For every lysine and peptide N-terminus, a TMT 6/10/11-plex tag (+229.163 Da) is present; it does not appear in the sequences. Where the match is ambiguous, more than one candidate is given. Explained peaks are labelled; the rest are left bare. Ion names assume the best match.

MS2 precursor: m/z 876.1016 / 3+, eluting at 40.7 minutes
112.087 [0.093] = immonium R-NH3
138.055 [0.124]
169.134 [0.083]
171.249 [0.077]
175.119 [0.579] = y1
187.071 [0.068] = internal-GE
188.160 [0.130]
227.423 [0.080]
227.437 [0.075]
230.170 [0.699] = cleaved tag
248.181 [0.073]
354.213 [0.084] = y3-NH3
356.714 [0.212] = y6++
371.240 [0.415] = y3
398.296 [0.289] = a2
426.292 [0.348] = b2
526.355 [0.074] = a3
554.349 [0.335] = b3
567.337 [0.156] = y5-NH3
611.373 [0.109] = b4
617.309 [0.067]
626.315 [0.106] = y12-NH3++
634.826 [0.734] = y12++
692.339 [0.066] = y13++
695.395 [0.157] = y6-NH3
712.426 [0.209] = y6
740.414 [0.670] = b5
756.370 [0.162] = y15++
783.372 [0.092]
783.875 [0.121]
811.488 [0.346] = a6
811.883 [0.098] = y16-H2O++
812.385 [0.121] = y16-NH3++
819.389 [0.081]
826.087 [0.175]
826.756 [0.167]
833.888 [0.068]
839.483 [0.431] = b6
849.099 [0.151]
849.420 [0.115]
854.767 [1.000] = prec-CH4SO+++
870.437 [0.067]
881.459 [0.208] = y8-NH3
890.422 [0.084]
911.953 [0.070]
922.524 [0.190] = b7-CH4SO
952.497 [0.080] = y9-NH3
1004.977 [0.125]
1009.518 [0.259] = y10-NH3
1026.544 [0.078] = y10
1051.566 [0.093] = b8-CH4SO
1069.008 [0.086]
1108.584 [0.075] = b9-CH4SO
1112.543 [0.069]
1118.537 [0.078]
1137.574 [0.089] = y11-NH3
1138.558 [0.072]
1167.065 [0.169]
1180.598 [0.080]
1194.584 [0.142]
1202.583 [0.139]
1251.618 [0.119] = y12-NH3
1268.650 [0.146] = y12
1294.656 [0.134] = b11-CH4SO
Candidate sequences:
1. PVQGEVM[Oxidation]EGADNQGAGEQGRPVR | 99%
Elemental formula: C104[13C]4H177N34[15N]O39S
Intensity explained: 76%
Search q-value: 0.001
Protein's organism: Homo sapiens
Precursor neutral mass: 2625.283 Da
Cleavage: one end was not made by the enzyme

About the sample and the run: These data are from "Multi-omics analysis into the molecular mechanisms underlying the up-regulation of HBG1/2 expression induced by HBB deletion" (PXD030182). Sample species: Homo sapiens. Sample conditions: strain: HUDEP2; material: cells; mixed conditions: wild type and HBB knockout. The protein sample was treated with trypsin for digestion. Fragment spectra were generated by HCD and measured on LTQ Orbitrap.